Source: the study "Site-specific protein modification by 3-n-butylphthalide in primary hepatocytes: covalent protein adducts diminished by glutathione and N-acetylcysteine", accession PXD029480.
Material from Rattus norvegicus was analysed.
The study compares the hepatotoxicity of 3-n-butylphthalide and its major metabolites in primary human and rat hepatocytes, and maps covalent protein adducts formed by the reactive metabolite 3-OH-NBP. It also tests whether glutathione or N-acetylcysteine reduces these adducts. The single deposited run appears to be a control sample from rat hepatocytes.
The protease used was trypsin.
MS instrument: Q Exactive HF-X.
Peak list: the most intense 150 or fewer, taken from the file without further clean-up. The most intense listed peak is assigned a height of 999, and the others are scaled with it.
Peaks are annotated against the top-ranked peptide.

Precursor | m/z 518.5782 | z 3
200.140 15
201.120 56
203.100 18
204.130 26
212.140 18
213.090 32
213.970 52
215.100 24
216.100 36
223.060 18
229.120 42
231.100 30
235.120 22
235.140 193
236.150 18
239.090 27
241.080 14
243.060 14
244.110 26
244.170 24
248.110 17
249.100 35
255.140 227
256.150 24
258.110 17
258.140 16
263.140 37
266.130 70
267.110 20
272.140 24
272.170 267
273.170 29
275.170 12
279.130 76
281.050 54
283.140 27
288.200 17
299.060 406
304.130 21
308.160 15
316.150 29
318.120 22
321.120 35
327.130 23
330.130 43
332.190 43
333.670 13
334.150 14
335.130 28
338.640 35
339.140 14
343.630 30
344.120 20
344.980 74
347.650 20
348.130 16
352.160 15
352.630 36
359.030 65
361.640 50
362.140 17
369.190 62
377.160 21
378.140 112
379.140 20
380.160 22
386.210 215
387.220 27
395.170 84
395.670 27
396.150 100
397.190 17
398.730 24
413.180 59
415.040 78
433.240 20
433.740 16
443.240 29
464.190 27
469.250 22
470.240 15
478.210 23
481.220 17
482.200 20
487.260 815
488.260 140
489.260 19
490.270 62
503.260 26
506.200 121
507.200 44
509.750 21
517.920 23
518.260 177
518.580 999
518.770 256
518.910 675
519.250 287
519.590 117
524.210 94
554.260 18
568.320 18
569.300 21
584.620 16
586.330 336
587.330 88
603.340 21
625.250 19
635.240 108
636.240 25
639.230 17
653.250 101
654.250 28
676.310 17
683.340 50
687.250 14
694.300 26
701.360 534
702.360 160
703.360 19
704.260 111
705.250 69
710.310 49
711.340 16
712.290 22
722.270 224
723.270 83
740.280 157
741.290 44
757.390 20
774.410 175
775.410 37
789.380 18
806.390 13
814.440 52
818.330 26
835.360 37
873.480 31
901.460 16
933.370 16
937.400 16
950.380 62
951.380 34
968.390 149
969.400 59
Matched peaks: 272.17 y2, 386.21 y3, 487.26 y4, 586.33 y5, 701.36 y6, 814.44 y7, 901.46 y8, 396.15 b3, 524.21 b4, 653.25 b5, 327.13 b5++, 740.28 b6, 968.39 b8, 255.14 y2-NH3, 369.19 y3-NH3, 469.25 y4-H2O, 470.24 y4-NH3, 568.32 y5-H2O, 569.30 y5-NH3, 683.34 y6-H2O, 241.08 b2-H2O, 378.14 b3-H2O, 506.20 b4-H2O, 635.24 b5-H2O, 318.12 b5-H2O++, 722.27 b6-H2O, 361.64 b6-H2O++, 835.36 b7-H2O, 950.38 b8-H2O, 231.10 a2, 712.29 a6, 518.58 precursor+++, 215.10 internal-DV, 258.11 internal-QE, 267.11 internal-EH, 316.15 internal-SLD, 482.20 internal-HQES, 362.14 b6-H2O++ 13C, 379.14 b3-H2O 13C, 488.26 y4 13C, 489.26 y4 13C2, 507.20 b4-H2O 13C, 518.91 precursor+++ 13C, 587.33 y5 13C, 636.24 b5-H2O 13C, 654.25 b5 13C, 702.36 y6 13C, 703.36 y6 13C2, 723.27 b6-H2O 13C, 741.29 b6 13C, 951.38 b8-H2O 13C, 969.40 b8 13C
Interpretation: EEHQESLDVTNPR [99%]
Modifications: none
Formula: C63H100N20O26
Share of listed intensity explained: 61%
Cleavages seen: 9 of 12
Precursor neutral mass: 1552.713 Da
Cleavage: one end was not made by the enzyme